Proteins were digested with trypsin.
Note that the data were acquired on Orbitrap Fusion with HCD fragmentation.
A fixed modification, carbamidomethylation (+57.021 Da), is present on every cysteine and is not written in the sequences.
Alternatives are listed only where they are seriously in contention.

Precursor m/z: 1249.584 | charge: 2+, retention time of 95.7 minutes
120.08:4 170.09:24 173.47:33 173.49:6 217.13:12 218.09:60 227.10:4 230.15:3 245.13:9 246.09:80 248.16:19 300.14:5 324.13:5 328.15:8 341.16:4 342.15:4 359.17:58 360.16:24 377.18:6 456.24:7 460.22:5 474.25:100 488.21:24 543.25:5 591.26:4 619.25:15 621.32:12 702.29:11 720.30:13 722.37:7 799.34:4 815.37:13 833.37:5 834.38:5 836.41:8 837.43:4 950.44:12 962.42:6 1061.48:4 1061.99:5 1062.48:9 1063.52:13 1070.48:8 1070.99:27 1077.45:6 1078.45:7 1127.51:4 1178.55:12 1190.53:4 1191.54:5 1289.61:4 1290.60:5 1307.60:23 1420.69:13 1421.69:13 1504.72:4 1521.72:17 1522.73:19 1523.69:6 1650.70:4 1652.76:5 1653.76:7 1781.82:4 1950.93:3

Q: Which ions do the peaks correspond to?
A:
120.08: immonium F
217.13: int(PF-CO)
218.09: a(2)
227.10: int(PE)
230.15: y(2)-H2O
245.13: int(PF)
246.09: b(2)
248.16: y(2)
328.15: int(PET)
341.16: b(3)-H2O
342.15: b(3)-NH3
359.17: b(3)
456.24: y(4)-H2O
460.22: int(NTFP)
474.25: y(4)
488.21: int(PFDQ)
619.25: int(PFDQM)
621.32: y(5)
720.30: int(PFDQMT)
722.37: y(6)
836.41: y(7)
950.44: y(8)
1061.48: y(18)-H2O²⁺
1061.99: y(18)-NH3²⁺
1062.48: y(18)-NH3²⁺+i
1063.52: y(9)
1070.48: y(18)²⁺
1078.45: b(9)
1178.55: y(10)
1191.54: b(10)
1289.61: y(11)-H2O
1290.60: y(11)-NH3
1307.60: y(11)
1420.69: y(12)
1421.69: y(12)+i
1504.72: y(13)-NH3
1521.72: y(13)
1522.73: y(13)+i
1652.76: y(14)
1653.76: y(14)+i

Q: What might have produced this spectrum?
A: NMIPFDQMTIEDLNNTFPETK (confidence 99%)

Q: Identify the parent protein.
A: ATP synthase subunit mitochondrial-like protein (ROHU_020031, A0A498LBS5), residues 159 to 179.

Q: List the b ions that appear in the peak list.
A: b2, b3, b9 and b10.

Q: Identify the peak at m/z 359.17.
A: mz=359.17; ion=b(3); description=the first 3 residues (NMI), charge 1+